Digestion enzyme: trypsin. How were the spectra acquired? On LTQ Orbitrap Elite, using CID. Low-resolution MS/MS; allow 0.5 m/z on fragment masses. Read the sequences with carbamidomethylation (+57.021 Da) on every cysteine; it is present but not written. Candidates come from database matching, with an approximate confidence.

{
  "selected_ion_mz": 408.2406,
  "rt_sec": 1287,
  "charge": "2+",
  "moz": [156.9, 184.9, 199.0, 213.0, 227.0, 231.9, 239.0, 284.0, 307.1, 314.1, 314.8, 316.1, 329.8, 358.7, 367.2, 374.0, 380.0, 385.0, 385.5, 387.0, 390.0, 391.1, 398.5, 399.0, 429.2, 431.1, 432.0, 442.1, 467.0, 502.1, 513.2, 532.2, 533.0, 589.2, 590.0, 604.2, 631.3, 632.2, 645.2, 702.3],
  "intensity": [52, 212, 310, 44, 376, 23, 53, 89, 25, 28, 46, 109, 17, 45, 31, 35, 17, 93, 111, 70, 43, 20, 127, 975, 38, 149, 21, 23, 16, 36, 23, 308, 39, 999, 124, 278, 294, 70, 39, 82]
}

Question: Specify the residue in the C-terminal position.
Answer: The residue is arginine (R).

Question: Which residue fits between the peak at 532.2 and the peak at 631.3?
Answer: The spacing of 99.1 matches valine (V), whose residue mass is 99.1.

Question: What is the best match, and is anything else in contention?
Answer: IAVTGAAGR, 0.95

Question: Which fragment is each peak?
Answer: 231.9 is y2, 374.0 is y4, 431.1 is y5, 532.2 is y6, 631.3 is y7, 316.1 is y7^2, 702.3 is y8, 184.9 is b2, 284.0 is b3, 385.0 is b4, 442.1 is b5, 513.2 is b6, 367.2 is b4-H2O, 399.0 is precursor-H2O^2, 432.0 is y5 iso1, 533.0 is y6 iso1, 632.2 is y7 iso1

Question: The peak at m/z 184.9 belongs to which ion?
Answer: Peak at m/z 184.9, assigned b2: the first 2 residues (IA), charge 1+.

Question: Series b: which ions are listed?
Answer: b2, b3, b4, b5 and b6.